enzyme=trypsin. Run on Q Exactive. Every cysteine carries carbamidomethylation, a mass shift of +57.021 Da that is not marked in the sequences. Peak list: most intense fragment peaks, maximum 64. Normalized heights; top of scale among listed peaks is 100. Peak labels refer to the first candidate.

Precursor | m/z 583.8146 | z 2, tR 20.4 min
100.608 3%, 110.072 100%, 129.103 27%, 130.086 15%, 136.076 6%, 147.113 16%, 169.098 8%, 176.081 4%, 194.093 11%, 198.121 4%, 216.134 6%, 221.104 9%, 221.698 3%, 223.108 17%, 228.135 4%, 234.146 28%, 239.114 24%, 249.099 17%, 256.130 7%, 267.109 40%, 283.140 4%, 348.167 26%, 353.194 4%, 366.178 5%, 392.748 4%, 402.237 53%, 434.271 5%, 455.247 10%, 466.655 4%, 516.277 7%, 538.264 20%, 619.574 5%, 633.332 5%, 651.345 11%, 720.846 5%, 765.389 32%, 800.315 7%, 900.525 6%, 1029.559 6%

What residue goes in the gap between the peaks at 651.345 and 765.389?
Observed 114.044, residue mass 114.043, matched to asparagine (N).

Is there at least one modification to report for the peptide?
None.

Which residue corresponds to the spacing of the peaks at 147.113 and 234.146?
A residue mass of 87.032, that of serine (S), matches the observed gap of 87.033.

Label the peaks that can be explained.
- y1 +K, 147.113
- y2 +S, 234.146
- y4 +PA, 402.237
- y5 +N, 516.277
- y9, 900.525
- y10 +E, 1029.559
- b2 +HE, 267.109
- b3 +V, 366.178
- b5 +TA, 538.264
- b6 +I, 651.345
- b7 +N, 765.389
- y1-H2O, 129.103
- y1-NH3, 130.086
- y2-H2O, 216.134
- b2-H2O, 249.099
- b3-H2O, 348.167
- b6-H2O, 633.332
- a2, 239.114
- PA internal, 169.098
- IN internal, 228.135
- PAS internal, 256.130
- NPA internal, 283.140
- Imm-H, 110.072

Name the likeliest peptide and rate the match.
HEVTAINPASK 0.99